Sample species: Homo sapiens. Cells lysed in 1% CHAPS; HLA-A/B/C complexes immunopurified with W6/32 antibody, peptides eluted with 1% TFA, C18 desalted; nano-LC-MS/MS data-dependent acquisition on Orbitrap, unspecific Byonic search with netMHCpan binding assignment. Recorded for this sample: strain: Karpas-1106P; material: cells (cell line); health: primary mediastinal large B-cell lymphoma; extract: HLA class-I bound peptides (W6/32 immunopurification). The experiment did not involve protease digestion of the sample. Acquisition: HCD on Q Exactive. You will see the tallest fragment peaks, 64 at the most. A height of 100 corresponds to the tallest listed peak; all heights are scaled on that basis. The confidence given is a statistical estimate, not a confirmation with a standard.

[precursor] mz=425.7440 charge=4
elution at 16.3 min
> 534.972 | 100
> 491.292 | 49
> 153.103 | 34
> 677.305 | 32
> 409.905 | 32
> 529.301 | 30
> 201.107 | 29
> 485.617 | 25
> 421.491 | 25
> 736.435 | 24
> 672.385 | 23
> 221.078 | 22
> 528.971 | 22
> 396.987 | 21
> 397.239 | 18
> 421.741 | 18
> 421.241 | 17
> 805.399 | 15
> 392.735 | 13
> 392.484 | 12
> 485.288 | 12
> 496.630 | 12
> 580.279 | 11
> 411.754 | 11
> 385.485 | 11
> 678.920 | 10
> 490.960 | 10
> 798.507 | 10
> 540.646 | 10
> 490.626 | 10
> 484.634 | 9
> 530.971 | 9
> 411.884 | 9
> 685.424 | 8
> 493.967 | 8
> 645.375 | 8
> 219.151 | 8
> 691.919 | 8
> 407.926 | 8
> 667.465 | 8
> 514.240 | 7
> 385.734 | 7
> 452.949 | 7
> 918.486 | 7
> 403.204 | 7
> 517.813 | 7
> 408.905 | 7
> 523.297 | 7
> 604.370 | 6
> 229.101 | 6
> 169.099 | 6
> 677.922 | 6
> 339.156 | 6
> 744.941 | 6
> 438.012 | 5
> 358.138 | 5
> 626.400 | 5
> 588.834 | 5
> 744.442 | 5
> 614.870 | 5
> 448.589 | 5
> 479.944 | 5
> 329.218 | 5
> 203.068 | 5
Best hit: PMKARVVLKYRHSD
Posterior probability: 99%
Not ruled out: none
Modified residues: none
Mass error: +6.9 ppm
Matched intensity: 46%
Bond coverage: 9 of 13
Organism: Homo sapiens
Precursor neutral mass: 1698.947 Da
Residues the ladder does not order: A4-V7, S13-D14
Fragment annotation: a(2) at 201.107; y(2)-18 at 203.068; y(2) at 221.078; b(2) at 229.101; y(5)(2+) at 339.156; y(3) at 358.138; y(6)(2+) at 403.204; precursor-18(4+) at 421.241; precursor-17(4+) at 421.491; precursor-17(4+)+i at 421.741; y(11)(3+) at 448.589; y(12)(3+) at 491.292; b(12)(3+) at 493.967; y(4) at 514.240; y(13)(3+) at 534.972; y(11)(2+) at 672.385; y(5) at 677.305; y(12)(2+) at 736.435; y(6) at 805.399; y(7) at 918.486